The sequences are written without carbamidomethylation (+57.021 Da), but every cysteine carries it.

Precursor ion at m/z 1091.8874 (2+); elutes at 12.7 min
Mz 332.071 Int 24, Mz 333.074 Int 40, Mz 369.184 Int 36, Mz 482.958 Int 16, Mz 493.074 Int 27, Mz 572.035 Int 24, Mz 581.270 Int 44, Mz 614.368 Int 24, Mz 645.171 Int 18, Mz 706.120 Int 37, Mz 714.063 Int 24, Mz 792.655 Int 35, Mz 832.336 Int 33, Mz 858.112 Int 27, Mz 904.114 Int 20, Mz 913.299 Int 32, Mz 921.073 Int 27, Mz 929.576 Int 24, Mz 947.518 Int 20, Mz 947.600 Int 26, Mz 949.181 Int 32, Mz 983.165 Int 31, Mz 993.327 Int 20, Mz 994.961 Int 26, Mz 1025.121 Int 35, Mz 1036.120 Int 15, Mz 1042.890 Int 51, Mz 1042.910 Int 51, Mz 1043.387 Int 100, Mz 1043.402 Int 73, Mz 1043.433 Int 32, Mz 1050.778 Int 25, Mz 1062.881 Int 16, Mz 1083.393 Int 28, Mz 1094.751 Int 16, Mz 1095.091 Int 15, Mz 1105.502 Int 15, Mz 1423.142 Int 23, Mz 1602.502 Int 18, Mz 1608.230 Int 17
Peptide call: RPDPDS[Phospho]DEDEDY[Phospho]ERER - 60% / none of these - 40%
Annotated peaks:
- y5, 832.336
- y11, 1602.502
- b3 +RPD, 369.184
- b5 +PD, 581.270
- p-H3PO4 2+, 1042.890
- p-H3PO4 2+ isotope, 1043.387

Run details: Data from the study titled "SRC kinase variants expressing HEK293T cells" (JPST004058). Derived from Homo sapiens. Recorded for this sample: strain: HEK293T; material: cell lysate; extract: TiO2 phosphopeptide enrichment. Proteolysis: trypsin.